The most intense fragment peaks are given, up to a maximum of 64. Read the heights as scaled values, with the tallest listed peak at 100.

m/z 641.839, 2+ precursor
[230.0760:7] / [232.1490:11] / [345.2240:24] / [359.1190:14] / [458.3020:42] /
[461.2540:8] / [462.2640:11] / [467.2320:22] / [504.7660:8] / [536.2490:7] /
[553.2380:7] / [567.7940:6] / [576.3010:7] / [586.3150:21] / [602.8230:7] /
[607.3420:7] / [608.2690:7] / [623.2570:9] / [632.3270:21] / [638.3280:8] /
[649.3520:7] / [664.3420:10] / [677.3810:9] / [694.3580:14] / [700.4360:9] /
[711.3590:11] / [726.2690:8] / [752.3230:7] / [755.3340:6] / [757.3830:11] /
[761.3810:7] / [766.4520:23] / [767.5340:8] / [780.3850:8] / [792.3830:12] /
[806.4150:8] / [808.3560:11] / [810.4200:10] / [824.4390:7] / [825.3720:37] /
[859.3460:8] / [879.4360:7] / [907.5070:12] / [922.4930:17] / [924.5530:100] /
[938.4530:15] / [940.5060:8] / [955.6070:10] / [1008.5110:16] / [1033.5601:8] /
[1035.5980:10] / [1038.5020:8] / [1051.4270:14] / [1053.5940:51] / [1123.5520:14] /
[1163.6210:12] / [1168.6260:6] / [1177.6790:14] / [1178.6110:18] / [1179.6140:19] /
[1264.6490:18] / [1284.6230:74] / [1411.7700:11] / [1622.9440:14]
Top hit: NDEE[Dehydrated]LNKLLGR
P(correct): 0.85
Modified residues: dehydration on E4
Elemental formula: C54H91N17O19
Calculated mass: 1281.6677 Da
Matched intensity: 35%
Backbone bonds with an ion: 6 of 10
Measured neutral mass: 1281.663 Da
Peak assignments:
* 230.0760 = b2
* 345.2240 = y3
* 359.1190 = b3
* 458.3020 = y4
* 576.3010 = y10-NH3²⁺
* 700.4360 = y6
* 808.3560 = b7-NH3
* 825.3720 = b7
* 924.5530 = y8
* 938.4530 = b8
* 1035.5980 = y9-H2O
* 1053.5940 = y9
* 1168.6260 = y10

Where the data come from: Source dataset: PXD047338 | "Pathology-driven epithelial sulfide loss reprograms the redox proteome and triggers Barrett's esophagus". The sample was obtained from Homo sapiens. Proteins were digested with trypsin. Mass spectrometer: timsTOF Pro 2.